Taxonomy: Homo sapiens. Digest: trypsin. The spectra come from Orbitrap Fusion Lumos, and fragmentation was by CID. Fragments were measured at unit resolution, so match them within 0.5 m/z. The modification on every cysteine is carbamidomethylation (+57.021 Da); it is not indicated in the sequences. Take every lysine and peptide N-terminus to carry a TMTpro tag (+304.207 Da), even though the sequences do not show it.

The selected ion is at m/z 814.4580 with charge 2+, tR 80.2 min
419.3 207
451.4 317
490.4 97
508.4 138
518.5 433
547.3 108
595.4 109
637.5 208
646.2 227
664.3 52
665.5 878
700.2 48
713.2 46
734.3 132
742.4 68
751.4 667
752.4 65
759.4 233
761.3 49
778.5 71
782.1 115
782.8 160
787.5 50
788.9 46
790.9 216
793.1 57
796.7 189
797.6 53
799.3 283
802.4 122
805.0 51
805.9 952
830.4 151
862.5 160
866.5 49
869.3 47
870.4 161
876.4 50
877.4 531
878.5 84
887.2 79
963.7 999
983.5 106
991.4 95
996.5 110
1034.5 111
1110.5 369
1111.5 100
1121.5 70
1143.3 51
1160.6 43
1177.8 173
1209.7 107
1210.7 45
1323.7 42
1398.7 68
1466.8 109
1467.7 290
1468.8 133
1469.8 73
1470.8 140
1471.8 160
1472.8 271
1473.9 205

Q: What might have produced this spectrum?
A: NVFPDNWK, 0.99

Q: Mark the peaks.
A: 963.7 -> y5+, 805.9 -> precursor-H2O++, 665.5 -> b3+, 751.4 -> y3+, 877.4 -> b5+, 518.5 -> b2+, 1110.5 -> y6+, 451.4 -> y1+, 637.5 -> y2+ or a3+, 419.3 -> b1+, 1177.8 -> b7+, 1209.7 -> y7+, 1111.5 -> y6+ M+1, 490.4 -> a2+, 991.4 -> b6+, 878.5 -> b5+ M+1, 752.4 -> y3+ M+1, 866.5 -> y4+, 1210.7 -> y7+ M+1, 1160.6 -> b7-NH3+